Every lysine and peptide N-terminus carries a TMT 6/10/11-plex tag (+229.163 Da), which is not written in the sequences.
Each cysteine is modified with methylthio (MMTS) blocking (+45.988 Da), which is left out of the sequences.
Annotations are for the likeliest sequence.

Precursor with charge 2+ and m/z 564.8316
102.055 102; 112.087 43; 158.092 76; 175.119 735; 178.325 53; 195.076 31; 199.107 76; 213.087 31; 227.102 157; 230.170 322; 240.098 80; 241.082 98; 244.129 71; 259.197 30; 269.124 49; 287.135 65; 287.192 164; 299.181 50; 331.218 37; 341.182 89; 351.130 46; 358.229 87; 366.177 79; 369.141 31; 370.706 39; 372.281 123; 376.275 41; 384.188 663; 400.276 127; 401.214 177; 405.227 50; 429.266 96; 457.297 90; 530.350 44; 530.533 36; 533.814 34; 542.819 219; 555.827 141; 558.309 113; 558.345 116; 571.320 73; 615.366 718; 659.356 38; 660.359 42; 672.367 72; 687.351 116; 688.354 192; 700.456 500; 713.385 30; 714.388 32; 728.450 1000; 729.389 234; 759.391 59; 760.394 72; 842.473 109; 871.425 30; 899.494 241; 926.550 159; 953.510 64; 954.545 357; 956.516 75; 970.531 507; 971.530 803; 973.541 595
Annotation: 175.119 is y1 +R | 401.214 is y3 +PE | 571.320 is y5 +GL | 672.367 is y6 +T | 729.389 is y7 +G | 842.473 is y8 +L | 287.192 is b1 +G | 400.276 is b2 +L | 457.297 is b3 +G | 558.345 is b4 +T | 615.366 is b5 +G | 728.450 is b6 +L | 954.545 is b8 +PE | 158.092 is y1-NH3 | 287.135 is y2-NH3 | 384.188 is y3-NH3 | 259.197 is a1 | 372.281 is a2 | 530.350 is a4 | 700.456 is a6 | 926.550 is a8 | 555.827 is prec-H2O++ | 199.107 is internal-PE-CO | 227.102 is internal-PE | 102.055 is immonium E | 112.087 is immonium R-NH3 | 230.170 is tag ion
Top candidate: GLGTGLPER (confidence 0.99)
PTMs: only the fixed ones; Chemical formula: C46[13C]4H86N13[15N]O15; Precursor error: -1.3 ppm; Matched intensity: 60%; Bond coverage: 7 of 8; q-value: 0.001; Organism: Mus musculus

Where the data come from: The specimen is from Mus musculus. Experimental condition: strain: C57BL/6J; material: quadriceps muscle; extract: TiO2 phosphopeptide enrichment (acetyl-lysine flow-through); sex: female; mixed groups: young, aged, aged + Corylin, pooled reference. Proteins were proteolysed with trypsin. MS/MS acquired on Orbitrap Fusion Lumos.